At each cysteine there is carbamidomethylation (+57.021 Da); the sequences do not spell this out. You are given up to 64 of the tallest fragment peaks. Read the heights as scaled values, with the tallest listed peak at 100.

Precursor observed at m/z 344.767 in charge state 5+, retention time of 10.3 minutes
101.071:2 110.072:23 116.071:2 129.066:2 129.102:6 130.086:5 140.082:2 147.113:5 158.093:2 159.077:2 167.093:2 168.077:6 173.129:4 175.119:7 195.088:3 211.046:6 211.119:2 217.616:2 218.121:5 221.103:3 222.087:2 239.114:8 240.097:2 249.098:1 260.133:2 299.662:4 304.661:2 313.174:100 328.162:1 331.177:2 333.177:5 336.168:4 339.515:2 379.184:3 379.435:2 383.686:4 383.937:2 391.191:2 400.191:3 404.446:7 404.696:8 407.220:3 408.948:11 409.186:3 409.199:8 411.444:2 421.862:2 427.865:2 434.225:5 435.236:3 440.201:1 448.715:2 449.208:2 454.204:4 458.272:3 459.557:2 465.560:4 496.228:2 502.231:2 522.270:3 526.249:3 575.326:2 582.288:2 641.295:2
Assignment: STHLTEHQNTHTGEK
Match probability: 0.90
Chemical formula: C70H110N24O27
Theoretical neutral mass: 1718.7972 Da
Explained intensity: 23%
Neutral mass: 1718.799 Da
Residues the ladder does not order: S1-H3, T5-E6, H7-H11, G13-E14
Assignments: 101.071 -> Imm-Q; 110.072 -> Imm-H; 129.102 -> y1-H2O; 130.086 -> y1-NH3; 147.113 -> y1; 167.093 -> y3 2+; 217.616 -> y4 2+; 333.177 -> y3; 427.865 -> y11 3+; 434.225 -> y4; 448.715 -> y8-H2O 2+; 449.208 -> y8-NH3 2+; 454.204 -> int. NTHT; 465.560 -> y12 3+; 522.270 -> b5-H2O; 526.249 -> y9 2+; 641.295 -> y11 2+

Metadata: Source organism: Homo sapiens. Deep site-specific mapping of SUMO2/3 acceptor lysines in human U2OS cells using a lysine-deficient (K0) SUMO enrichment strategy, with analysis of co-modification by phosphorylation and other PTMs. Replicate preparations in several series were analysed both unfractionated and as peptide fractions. Sample details: strain: U2OS; material: cells; method: Q Exactive HF; fraction: F1. The digestion used trypsin. MS2 fragmentation method: HCD.